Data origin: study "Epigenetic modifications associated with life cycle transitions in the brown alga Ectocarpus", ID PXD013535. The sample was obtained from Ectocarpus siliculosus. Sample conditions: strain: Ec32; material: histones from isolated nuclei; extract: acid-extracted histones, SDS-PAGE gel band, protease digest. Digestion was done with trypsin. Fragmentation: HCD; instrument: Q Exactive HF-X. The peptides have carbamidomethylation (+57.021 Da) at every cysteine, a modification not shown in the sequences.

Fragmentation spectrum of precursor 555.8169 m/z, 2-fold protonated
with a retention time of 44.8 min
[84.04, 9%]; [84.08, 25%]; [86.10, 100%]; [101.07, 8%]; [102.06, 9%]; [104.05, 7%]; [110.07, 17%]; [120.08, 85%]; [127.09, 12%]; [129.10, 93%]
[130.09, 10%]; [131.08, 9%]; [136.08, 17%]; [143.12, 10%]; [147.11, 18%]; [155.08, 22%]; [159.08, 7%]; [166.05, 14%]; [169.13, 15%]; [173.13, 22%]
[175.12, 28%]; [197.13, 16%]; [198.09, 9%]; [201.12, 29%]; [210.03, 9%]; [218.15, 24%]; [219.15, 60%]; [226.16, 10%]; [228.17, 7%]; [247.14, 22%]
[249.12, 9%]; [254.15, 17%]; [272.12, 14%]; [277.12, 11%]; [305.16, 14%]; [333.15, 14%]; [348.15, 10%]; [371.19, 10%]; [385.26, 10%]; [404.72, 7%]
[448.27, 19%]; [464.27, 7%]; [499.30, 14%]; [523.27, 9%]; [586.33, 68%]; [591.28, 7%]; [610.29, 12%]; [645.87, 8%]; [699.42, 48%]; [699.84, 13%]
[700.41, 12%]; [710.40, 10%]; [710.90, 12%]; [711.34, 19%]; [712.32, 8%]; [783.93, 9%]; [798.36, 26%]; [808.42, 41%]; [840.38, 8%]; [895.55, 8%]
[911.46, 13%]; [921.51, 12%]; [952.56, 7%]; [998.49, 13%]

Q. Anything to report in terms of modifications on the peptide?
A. No, none to report.

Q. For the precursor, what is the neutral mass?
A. It comes to 1109.619 Da, via (m/z − 1.00728) × 2.

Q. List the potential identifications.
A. GTGPVISNPIR
ID confidence: high

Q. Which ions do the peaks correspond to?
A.
ion	m/z
y1 +R	175.12
y3 +PI	385.26
y4 +N	499.30
y5 +S	586.33
y6 +I	699.42
y8 +PV	895.55
y8²⁺	448.27
y9 +G	952.56
b2 +GT	159.08
b3-H2O	198.09
a2	131.08
int GPV	254.15
imm L/I	86.10

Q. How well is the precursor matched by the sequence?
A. The theoretical value, m/z 555.8169, yields a relative error of -0.1 ppm.

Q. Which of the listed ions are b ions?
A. b2.

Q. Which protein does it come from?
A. Uroporphyrinogen decarboxylase, chloroplast (UROD1, D7FQS7), residues 134 to 144.

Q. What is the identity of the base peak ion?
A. m/z: 86.10 | Ion: imm L/I | Description: the immonium ion of leucine or isoleucine